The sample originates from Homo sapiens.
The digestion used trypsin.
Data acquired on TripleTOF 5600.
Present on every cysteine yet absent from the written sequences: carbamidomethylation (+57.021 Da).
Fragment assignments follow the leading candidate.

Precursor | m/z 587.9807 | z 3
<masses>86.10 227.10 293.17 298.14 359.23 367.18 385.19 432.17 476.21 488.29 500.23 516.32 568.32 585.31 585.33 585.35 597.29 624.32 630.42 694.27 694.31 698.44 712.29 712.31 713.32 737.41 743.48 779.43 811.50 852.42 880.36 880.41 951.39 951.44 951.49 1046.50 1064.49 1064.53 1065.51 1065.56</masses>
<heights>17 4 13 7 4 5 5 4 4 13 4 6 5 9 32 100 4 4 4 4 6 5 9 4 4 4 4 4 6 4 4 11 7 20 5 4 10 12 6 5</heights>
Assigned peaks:
y(4) 488.29
y(5) +P 585.33
y(5)++ 293.17
y(7) +LI 811.50
b(6) 712.29
b(10) 1064.49
b(6)-H2O 694.27
b(10)-H2O 1046.50
int. PWT 385.19
Imm-L/I 86.10
Possible identities:
1. DPDPWTPAALIPEALR, 90%
Elemental formula: C81H124N20O24 | Calculated mass: 1760.9097 Da | Precursor mass error: +6.0 ppm | Bond coverage: 5 of 15 | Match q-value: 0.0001 | Source protein: Prolyl 3-hydroxylase 3 (P3H3, Q8IVL6) | Residues: 403-418 | Organism: Homo sapiens | Neutral mass: 1760.920 Da | Residues whose order the peaks leave open: D1-T6, P7-A9, E13-R16